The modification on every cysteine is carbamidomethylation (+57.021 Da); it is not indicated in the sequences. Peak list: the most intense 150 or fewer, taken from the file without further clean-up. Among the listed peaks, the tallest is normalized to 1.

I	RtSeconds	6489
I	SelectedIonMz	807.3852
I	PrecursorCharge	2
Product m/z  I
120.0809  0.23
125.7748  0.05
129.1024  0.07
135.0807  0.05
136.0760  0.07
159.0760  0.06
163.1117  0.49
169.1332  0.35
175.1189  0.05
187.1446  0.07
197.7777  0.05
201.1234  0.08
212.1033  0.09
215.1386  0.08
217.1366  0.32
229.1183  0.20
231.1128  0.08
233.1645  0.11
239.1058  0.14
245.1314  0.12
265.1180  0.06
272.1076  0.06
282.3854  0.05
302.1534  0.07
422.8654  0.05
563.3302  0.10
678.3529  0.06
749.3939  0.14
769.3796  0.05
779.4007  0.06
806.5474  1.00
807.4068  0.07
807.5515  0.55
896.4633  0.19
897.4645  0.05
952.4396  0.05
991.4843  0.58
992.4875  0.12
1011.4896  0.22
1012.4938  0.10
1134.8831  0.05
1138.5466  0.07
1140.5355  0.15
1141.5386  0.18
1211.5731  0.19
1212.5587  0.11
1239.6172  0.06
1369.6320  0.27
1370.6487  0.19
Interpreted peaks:
- 175.1189: y1 +R
- 563.3302: y4 +QFL
- 678.3529: y5 +D
- 749.3939: y6 +A
- 896.4633: y7 +F
- 1011.4896: y8 +D
- 1140.5355: y9 +E
- 1211.5731: y10 +A
- 1369.6320: y12 +GT
- 245.1314: b2 +LM
- 302.1534: b3 +G
- 217.1366: a2
- 120.0809: F immonium
- 897.4645: y7 iso1
- 1012.4938: y8 iso1
- 1141.5386: y9 iso1
Candidate sequences:
1. LMGTAEDFADQFLR (99%)
Molecular formula: C71H108N18O23S
Monoisotopic mass: 1612.7555 Da
Error: +0.2 ppm
Bonds covered: 10 of 13
Taxon: Homo sapiens
Neutral mass: 1612.756 Da
Cleavage: one end was not made by the enzyme

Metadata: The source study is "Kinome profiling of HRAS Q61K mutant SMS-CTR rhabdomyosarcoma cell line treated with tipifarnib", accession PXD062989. Biological source: Homo sapiens. Study of adaptive kinome responses to the farnesyltransferase inhibitor tipifarnib in an HRAS Q61K mutant fusion-negative rhabdomyosarcoma cell line. Cells were exposed to 100 nM tipifarnib for 24 or 48 hours, and active kinases were captured by multiplexed kinase inhibitor beads for LC-MS profiling. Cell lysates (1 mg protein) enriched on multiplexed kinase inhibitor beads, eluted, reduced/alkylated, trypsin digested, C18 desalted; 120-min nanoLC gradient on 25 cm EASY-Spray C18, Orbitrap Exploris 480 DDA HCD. The sample: strain: SMS-CTR; material: rhabdomyosarcoma cell line; genotype: HRAS Q61K mutant; extract: multiplexed kinase inhibitor bead enrichment. The proteins underwent trypsin digestion. Fragmentation method: HCD.